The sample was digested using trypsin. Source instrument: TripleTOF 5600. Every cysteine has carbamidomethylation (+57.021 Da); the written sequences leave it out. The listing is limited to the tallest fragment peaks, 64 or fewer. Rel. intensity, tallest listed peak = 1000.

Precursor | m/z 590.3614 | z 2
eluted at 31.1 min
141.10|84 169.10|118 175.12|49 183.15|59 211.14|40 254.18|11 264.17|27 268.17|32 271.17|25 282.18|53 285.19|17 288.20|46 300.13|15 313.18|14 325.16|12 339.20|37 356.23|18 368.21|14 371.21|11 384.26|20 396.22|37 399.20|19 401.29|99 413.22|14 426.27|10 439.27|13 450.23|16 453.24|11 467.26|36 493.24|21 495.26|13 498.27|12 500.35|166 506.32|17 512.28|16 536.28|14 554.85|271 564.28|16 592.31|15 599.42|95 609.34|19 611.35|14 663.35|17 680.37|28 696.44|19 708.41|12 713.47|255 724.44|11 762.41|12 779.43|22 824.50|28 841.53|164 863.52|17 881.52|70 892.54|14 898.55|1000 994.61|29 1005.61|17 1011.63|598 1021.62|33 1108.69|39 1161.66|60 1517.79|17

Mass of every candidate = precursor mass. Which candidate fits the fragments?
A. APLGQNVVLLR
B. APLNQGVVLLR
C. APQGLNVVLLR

Candidate A.

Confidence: very strong, 99%
Assignments: 175.12 y1; 288.20 y2; 401.29 y3; 500.35 y4; 599.42 y5; 713.47 y6; 841.53 y7; 898.55 y8; 1011.63 y9; 506.32 y9²⁺; 1108.69 y10; 554.85 y10²⁺; 169.10 b2; 282.18 b3; 339.20 b4; 467.26 b5; 680.37 b7; 779.43 b8; 892.54 b9; 1005.61 b10; 271.17 y2-NH3; 384.26 y3-NH3; 696.44 y6-NH3; 824.50 y7-NH3; 881.52 y8-NH3; 994.61 y9-NH3; 264.17 b3-H2O; 450.23 b5-NH3; 564.28 b6-NH3; 663.35 b7-NH3; 762.41 b8-NH3; 141.10 a2; 254.18 a3; 439.27 a5; 268.17 int. PLG; 313.18 int. NVV; 396.22 int. PLGQ; 399.20 int. GQNV; 426.27 int. NVVL; 609.34 int. PLGQNV